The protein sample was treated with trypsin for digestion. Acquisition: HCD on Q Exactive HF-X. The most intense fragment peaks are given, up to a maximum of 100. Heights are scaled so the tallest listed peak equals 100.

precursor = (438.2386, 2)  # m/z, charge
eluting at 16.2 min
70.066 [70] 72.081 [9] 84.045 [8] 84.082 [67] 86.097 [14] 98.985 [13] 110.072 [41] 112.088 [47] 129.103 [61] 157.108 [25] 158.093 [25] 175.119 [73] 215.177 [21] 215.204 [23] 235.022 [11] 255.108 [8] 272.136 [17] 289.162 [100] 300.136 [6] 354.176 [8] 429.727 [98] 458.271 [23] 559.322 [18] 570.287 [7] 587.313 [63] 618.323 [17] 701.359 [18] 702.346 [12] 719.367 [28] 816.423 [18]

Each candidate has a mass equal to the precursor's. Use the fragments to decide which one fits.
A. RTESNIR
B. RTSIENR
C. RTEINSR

Chosen: B (RTSIENR). Counting the matched b and y ions gives 4 for A, 7 for B and 4 for C.

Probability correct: 0.99
Explained peaks:
  175.12 y1
  289.16 y2
  618.32 y5
  719.37 y6
  458.27 b4
  587.31 b5
  701.36 b6
  157.11 y1-H2O
  158.09 y1-NH3
  272.14 y2-NH3
  702.35 y6-NH3
  570.29 b5-NH3
  559.32 a5
  429.73 precursor-NH3^2
  84.05 E-H2O immonium
  86.10 L/I immonium
  112.09 R-NH3 immonium